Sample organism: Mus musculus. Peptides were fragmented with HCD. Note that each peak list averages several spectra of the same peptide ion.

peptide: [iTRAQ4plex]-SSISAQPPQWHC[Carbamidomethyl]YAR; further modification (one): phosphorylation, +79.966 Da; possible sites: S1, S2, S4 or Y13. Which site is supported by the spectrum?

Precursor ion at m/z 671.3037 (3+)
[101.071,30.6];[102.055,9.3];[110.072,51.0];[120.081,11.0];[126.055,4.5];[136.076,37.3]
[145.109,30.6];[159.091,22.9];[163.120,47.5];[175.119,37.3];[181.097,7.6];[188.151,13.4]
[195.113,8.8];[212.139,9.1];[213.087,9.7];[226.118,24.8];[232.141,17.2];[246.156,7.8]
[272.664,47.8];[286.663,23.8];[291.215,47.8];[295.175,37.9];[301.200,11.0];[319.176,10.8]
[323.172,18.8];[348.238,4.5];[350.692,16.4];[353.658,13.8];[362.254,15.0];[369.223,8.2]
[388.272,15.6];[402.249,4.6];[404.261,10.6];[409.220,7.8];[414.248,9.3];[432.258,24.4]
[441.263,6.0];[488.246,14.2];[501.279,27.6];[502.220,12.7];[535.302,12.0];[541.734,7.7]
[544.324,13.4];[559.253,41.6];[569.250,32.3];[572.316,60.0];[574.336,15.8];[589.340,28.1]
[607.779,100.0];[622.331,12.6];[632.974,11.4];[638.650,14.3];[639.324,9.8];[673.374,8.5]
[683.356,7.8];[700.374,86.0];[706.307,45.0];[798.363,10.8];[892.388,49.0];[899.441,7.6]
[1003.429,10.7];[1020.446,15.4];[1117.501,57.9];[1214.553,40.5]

b2 at 319.176 and b3 at 432.258: consistent with S4, not with S2. For b1 at 232.141, b2 at 319.176 and b3 at 432.258, S4 gives a match and placement on S1 gives none. Evidence: y9^2 at 607.779, y6 at 892.388 and y8 at 1117.501. Fits S4. Does not fit Y13. The site is S4, that is, [iTRAQ4plex]-SSIS[Phospho]AQPPQWHC[Carbamidomethyl]YAR.

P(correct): 98%
Marked peaks:
101.071,immonium Q
110.072,immonium H
136.076,immonium Y
145.109,tag ion
159.091,immonium W
175.119,y1
195.113,PP internal
226.118,QP internal
232.141,b1
246.156,y2
319.176,b2
323.172,QPP internal
353.658,y5^2
404.261,a3
409.220,y3
414.248,b3-H2O
432.258,b3
501.279,b4-H3PO4
559.253,y8^2
569.250,y4
572.316,b5-H3PO4
607.779,y9^2
638.650,prec-H3PO4^3
700.374,b6-H3PO4
706.307,y5
892.388,y6
1003.429,y7-NH3
1020.446,y7
1117.501,y8
1214.553,y9